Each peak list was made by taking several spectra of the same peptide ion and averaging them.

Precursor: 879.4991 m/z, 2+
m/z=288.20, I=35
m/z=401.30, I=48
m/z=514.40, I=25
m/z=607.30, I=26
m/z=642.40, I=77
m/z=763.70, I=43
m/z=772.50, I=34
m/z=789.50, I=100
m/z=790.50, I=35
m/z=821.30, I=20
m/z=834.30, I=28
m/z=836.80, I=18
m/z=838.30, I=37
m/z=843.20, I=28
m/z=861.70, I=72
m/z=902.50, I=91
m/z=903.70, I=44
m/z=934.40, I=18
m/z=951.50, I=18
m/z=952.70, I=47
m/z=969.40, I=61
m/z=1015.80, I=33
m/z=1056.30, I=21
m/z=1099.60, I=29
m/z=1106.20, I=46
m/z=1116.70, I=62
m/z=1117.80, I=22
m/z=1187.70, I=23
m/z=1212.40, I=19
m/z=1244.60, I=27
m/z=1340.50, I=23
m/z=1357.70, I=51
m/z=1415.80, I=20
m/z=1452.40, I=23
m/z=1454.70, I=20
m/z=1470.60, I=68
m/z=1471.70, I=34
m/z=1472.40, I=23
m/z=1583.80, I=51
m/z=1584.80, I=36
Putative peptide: DVQNNATLLFQILLR [99%]
Molecular formula: C79H132N22O23 | Calculated mass: 1756.9836 Da | Matched intensity: 57% | Bonds covered: 11 of 14 | Protein: DNA-directed RNA polymerase II subunit rpb1 (rpb1, P36594) | Position in protein: 1012-1026 | Protein's organism: Schizosaccharomyces pombe | Order not fixed by the main ion series: D1-Q3
Explained peaks: 288.20 -> y2 | 401.30 -> y3 | 514.40 -> y4 | 642.40 -> y5 | 789.50 -> y6 | 902.50 -> y7 | 1015.80 -> y8 | 1116.70 -> y9 | 1187.70 -> y10 | 1415.80 -> y12 | 969.40 -> b9 | 1244.60 -> b11 | 1357.70 -> b12 | 1583.80 -> b14 | 951.50 -> b9-18 | 772.50 -> y13(2+) or y6-17 | 1099.60 -> b10-17 or y9-17 | 790.50 -> y6 M+1 | 1117.80 -> y9 M+1 | 1584.80 -> b14 M+1

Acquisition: Organism(s): Schizosaccharomyces pombe. Fragmentation used: CID. Fragments were measured at unit resolution, so match them within 0.5 m/z.